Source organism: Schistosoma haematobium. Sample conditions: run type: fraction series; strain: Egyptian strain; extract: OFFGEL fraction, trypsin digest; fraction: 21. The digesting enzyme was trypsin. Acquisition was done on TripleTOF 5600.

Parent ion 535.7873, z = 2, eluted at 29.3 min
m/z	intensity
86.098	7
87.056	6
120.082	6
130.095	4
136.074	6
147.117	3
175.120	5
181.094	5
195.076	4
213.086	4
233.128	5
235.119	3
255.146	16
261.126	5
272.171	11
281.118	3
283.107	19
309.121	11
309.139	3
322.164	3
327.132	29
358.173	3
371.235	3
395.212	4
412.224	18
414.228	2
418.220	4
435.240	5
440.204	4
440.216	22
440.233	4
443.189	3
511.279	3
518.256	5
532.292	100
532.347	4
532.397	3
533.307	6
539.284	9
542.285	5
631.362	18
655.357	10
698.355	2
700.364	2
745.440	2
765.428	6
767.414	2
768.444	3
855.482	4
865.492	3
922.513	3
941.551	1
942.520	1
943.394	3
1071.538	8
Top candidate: YYIVDKNR
Probability: 0.75
Not ruled out: something else (0.25)
Fragment ions: [(175.12, "y1"), (532.29, "y4"), (631.36, "y5"), (327.13, "b2"), (440.22, "b3"), (539.28, "b4"), (309.12, "b2-H2O"), (412.22, "a3"), (358.17, "int(DKN)"), (86.10, "imm L/I"), (87.06, "imm N"), (136.07, "imm Y")]